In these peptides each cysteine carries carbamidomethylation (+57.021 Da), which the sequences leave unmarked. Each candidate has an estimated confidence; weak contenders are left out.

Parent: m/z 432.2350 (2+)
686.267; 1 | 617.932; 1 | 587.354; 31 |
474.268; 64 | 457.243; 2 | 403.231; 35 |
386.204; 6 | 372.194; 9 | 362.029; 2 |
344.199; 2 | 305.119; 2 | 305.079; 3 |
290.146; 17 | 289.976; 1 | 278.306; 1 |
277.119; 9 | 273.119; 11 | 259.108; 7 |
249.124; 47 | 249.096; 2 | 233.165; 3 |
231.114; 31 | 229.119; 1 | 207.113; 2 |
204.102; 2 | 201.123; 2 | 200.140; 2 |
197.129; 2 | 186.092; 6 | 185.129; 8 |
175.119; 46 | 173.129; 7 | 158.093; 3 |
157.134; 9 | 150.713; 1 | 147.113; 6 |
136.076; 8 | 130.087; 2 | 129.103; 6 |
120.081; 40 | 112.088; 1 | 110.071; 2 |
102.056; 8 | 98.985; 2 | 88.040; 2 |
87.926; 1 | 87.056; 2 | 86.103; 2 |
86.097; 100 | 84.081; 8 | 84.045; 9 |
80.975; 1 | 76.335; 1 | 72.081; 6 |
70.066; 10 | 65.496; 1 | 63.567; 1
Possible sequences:
  EFLALDR (confident)
Modified residues: none | Formula: C39H62N10O12 | Calculated mass: 862.4549 Da | Matched intensity: 78% | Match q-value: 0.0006 | Protein match: Pre-mRNA-processing factor 39 (SMACR_04574, A0A8S9A5R6)
Labelled peaks: y1+ 175.119, y2+ 290.146, y3+ 403.231, y4+ 474.268, y5+ 587.354, b2+ 277.119, y1-NH3+ 158.093, y2-NH3+ 273.119, y3-NH3+ 386.204, y4-NH3+ 457.243, b2-H2O+ 259.108, b3-H2O+ 372.194, a1+ 102.056, a2+ 249.124, int. LA-CO 157.134, int. LA 185.129, int. LD-CO 201.123, int. LD 229.119, imm E-H2O 84.045, imm L/I 86.097, imm D 88.040, imm R-NH3 112.088, imm F 120.081

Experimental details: The sample analysed here came from Sordaria macrospora. Experimental condition: genotype: wild type; medium: SWG medium. Enzyme used for proteolysis: trypsin. For these measurements the instrument was Q Exactive HF and fragmentation was done by HCD.